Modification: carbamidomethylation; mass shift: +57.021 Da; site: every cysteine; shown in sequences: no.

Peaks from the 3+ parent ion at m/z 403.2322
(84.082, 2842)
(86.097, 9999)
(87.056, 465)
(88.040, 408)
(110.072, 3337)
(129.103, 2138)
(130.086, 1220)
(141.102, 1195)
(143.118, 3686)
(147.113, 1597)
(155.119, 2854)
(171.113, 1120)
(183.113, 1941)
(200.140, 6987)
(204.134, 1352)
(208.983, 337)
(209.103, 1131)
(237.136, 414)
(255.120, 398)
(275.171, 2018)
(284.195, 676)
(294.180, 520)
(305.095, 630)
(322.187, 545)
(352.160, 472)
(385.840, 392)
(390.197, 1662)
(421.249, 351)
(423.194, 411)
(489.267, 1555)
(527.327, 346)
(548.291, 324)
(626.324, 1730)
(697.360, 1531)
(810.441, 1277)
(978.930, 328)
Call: NIGIIAHVDAGK (high)
Mods: none | Calculated monoisotopic mass: 1206.6721 Da | Precursor error: +2.2 ppm | Bond coverage: 8 of 11 | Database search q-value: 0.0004 | Protein: Tr-type G domain-containing protein (SMACR_07367, A0A8S8ZKA0) | Location: 58-69 | Observed mass: 1206.675 Da
Identified fragments: 86.097: L/I immonium; 200.140: a2; 143.118: internal-IG-28; 110.072: H immonium; 84.082: K-17 immonium; 129.103: y1-18; 275.171: y3; 626.324: y6; 390.197: y4; 147.113: y1; 489.267: y5; 697.360: y7; 204.134: y2; 810.441: y8; 130.086: y1-17; 209.103: internal-AH; 171.113: internal-IG; 284.195: internal-IGI; 322.187: internal-IAH; 352.160: internal-HVD; 87.056: a1; 237.136: internal-HV; 423.194: internal-AHVD; 88.040: D immonium

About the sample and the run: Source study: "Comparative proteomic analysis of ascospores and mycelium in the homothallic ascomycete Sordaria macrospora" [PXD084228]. The biological material was derived from Sordaria macrospora. Recorded for this sample: genotype: wild type; medium: SWG medium. The protein sample was treated with trypsin for digestion. Mass spectrometer Q Exactive HF, fragmentation HCD.